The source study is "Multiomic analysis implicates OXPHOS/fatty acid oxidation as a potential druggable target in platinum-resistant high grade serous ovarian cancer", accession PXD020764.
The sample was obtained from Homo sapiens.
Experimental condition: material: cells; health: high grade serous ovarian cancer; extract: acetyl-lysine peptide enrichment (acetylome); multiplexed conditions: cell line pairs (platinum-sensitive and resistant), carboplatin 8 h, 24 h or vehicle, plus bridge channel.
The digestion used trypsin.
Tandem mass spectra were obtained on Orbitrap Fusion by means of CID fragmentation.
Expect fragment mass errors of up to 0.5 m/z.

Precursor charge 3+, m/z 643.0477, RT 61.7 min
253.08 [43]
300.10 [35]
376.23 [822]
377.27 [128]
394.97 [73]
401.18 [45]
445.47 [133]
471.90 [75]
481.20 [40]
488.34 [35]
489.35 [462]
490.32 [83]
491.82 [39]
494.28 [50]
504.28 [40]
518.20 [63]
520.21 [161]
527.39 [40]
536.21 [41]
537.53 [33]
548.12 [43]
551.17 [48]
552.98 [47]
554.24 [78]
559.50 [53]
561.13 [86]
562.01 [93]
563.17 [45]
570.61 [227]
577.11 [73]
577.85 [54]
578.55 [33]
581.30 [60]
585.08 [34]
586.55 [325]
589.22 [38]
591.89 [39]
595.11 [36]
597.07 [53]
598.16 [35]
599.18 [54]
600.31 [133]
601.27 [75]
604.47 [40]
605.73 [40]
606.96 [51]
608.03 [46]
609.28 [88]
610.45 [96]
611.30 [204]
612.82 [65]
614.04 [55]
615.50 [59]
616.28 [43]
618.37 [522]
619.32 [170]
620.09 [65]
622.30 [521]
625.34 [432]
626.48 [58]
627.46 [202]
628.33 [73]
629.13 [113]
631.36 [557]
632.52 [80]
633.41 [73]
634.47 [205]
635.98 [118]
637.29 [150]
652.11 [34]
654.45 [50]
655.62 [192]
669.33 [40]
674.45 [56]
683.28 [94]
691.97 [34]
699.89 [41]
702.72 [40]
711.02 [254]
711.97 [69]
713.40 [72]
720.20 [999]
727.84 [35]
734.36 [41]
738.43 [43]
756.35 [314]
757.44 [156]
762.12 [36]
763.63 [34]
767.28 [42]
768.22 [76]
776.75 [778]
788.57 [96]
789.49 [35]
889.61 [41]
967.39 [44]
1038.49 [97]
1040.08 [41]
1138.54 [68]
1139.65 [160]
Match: [TMT6plex]-PLNTTPNATK[Acetyl]EIK[TMT6plex]
Probability: 0.99
PTMs: a TMT 6/10/11-plex tag on the N-terminus, acetylation on K10 and a TMT 6/10/11-plex tag on K13; Theoretical neutral mass: 1926.1192 Da; Mass error: +1.1 ppm; Bonds covered: 7 of 12; Protein: Serine/threonine-protein phosphatase 1 regulatory subunit 10 (PPP1R10, Q96QC0); Protein's organism: Homo sapiens; Neutral mass: 1926.121 Da; Residues whose order the peaks leave open: P1-N3, P6-A8
Peak annotations: 376.23 = y1, 377.27 = y1 13C, 445.47 = y5++, 489.35 = y2, 490.32 = y2 13C, 520.21 = b8++, 554.24 = b3, 570.61 = b9++, 586.55 = y8++, 600.31 = y3-H2O, 618.37 = y3, 619.32 = y3 13C, 655.62 = b10++, 711.02 = b11-H2O++, 720.20 = b11++, 738.43 = b5-H2O, 756.35 = b5, 757.44 = b5 13C, 776.75 = b12++, 788.57 = y4, 789.49 = y4 13C, 889.61 = y5, 1038.49 = b8, 1139.65 = b9